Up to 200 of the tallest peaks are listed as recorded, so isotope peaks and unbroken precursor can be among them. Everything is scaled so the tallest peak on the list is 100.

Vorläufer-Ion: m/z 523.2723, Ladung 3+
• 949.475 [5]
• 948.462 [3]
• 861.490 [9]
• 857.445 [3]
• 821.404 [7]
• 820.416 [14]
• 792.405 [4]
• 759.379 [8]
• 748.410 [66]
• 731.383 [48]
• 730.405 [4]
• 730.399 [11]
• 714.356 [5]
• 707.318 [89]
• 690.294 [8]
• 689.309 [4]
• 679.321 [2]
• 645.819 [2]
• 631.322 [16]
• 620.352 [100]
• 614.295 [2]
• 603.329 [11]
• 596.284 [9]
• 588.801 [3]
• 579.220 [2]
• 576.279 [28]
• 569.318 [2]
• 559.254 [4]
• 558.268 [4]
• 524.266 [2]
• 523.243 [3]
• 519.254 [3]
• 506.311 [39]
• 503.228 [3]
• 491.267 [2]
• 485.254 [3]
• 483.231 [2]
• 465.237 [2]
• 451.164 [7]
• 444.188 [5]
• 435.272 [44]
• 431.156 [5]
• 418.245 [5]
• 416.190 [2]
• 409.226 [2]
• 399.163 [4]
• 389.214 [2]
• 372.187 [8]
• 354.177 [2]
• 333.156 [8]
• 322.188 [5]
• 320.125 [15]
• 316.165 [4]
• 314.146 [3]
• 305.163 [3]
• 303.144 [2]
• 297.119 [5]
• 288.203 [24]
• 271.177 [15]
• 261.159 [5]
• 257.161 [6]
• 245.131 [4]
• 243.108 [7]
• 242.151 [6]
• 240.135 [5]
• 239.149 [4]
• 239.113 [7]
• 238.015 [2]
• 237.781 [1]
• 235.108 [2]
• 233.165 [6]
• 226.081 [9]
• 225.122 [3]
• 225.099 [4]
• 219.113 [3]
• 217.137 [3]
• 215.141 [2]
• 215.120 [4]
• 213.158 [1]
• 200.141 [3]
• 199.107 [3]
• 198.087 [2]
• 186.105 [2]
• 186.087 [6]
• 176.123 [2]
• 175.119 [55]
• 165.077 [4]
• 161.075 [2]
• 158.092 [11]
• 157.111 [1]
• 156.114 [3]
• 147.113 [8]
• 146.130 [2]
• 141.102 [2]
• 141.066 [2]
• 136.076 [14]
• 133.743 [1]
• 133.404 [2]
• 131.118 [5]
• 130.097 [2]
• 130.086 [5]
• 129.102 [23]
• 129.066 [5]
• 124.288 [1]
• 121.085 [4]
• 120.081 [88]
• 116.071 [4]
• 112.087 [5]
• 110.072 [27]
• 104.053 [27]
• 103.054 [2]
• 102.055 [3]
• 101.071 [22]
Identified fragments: 175.119 y1 +R; 288.203 y2 +I; 435.272 y3 +F; 506.311 y4 +A; 620.352 y5 +N; 748.410 y6 +Q; 861.490 y7 +I; 257.161 b2 +KQ; 372.187 b3 +D; 519.254 b4 +F; 576.279 b5 +G; 707.318 b6 +M; 948.462 b8 +IQ; 158.092 y1-NH3; 271.177 y2-NH3; 418.245 y3-NH3; 603.329 y5-NH3; 731.383 y6-NH3; 239.149 b2-H2O; 240.135 b2-NH3; 120.081 b2-H2O²⁺; 354.177 b3-H2O; 558.268 b5-H2O; 559.254 b5-NH3; 689.309 b6-H2O; 690.294 b6-NH3; 679.321 a6; 186.087 internal NA; 217.137 internal MI-CO; 219.113 internal AF; 233.165 internal FI-CO; 242.151 internal IQ; 243.108 internal QN; 245.131 internal MI; 261.159 internal FI; 314.146 internal QNA; 320.125 internal DFG; 333.156 internal NAF; 451.164 internal DFGM; 101.071 Q immonium; 104.053 M immonium; 112.087 R-NH3 immonium; 176.123 y1+i
Candidates:
1) KQDFGMIQNAFIR, very strong
Modified residues: none | Calculated monoisotopic mass: 1566.7977 Da | Intensity explained: 72% | Backbone bonds with an ion: 11 of 12 | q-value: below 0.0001 | From protein: Stress response protein SCP2 (yceC, P81100) | Measured neutral mass: 1566.795 Da | Residues the ladder does not order: K1-Q2

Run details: The sample was sourced from Bacillus subtilis subsp. subtilis str. 168. The enzyme used for digestion was trypsin. MS/MS acquired on Q Exactive.